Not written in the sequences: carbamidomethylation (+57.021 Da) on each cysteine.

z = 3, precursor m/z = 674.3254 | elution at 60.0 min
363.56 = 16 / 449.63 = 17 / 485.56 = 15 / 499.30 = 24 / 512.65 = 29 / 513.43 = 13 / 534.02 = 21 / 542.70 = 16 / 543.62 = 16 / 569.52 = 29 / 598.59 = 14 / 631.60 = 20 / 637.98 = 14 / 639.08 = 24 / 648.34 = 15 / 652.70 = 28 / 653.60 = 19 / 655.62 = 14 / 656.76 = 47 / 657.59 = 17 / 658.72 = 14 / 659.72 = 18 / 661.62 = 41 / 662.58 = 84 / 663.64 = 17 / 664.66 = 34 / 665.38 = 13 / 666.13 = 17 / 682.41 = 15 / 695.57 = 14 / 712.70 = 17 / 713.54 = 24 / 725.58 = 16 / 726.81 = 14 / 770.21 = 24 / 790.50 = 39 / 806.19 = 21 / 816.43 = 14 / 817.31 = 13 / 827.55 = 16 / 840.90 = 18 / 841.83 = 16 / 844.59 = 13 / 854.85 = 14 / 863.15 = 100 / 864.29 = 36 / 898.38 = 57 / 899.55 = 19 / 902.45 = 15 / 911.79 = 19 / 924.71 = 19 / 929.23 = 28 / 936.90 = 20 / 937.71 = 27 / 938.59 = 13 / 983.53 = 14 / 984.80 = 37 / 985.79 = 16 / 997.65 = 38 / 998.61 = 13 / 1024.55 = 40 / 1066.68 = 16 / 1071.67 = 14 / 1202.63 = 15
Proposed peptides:
1. CPVQLNEGVSFQDLDTAK (near certain, 99%)
Mods: only the fixed ones | Elemental formula: C86H137N23O31S | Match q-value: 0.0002 | Protein match: RAB7A-interacting MON1-CCZ1 complex subunit 1 (Rimoc1, Q8BR90) | Residues whose order the peaks leave open: C1-L5, E7-G8, D13-T16, A17-K18
Peak identities: y6 at 662.58; y7 +Q at 790.50; y8 +F at 937.71; y9 +S at 1024.55; y12(2+) +EGV at 655.62; y13(2+) +N at 712.70; b5 at 598.59; b8 +NEG at 898.38; b9 +V at 997.65; b9(2+) at 499.30; b16(2+) at 902.45; b17-H2O(2+) at 929.23; y6 13C at 663.64; b8 13C at 899.55; y8 13C at 938.59; b9 13C at 998.61

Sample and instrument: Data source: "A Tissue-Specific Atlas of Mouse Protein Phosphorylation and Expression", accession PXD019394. The sample originates from Mus musculus. Sample conditions: run type: fraction series; material: brain; extract: whole proteome, in-gel tryptic digest; fraction: 9. Enzymatic digestion was performed using trypsin. MS2 spectra: CID, acquired on LTQ Orbitrap. Fragment tolerance: 0.5 m/z.